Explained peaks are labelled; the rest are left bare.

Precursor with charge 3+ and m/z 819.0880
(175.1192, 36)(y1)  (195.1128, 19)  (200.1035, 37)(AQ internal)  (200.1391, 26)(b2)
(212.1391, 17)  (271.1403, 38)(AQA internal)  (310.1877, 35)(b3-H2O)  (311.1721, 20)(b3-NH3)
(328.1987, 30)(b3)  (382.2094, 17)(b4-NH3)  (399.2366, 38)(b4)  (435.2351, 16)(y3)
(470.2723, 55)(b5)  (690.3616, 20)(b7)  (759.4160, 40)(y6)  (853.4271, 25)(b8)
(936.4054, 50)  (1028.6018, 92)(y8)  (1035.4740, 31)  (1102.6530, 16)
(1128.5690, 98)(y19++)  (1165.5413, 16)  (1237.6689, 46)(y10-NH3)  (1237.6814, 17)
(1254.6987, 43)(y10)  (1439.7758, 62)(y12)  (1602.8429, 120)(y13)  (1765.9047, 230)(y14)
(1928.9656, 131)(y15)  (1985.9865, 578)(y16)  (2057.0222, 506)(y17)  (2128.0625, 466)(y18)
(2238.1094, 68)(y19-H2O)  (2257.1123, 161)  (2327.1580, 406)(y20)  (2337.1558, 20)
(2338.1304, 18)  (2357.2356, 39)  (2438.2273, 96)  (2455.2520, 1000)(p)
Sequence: KAQAAGYYYANPELRPNLPYR
Match confidence: almost certain, 99%
Mods: none
Molecular formula: C113H167N31O31
Theoretical neutral mass: 2454.2444 Da
Error: -0.9 ppm
Matched intensity: 90%
Bond coverage: 14 of 20
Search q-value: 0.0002

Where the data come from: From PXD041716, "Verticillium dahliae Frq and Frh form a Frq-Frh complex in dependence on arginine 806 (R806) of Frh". The sample under study is from Verticillium dahliae JR2. Conditions of this sample: strain: JR2; material: mycelium; medium: simulated xylem medium; time: 2 days; extract: GFP pull-down eluate. Digestion was done with trypsin. Recorded on Q Exactive HF. Fragment m/z values are singly charged equivalents where a charge could be assigned, and as recorded otherwise.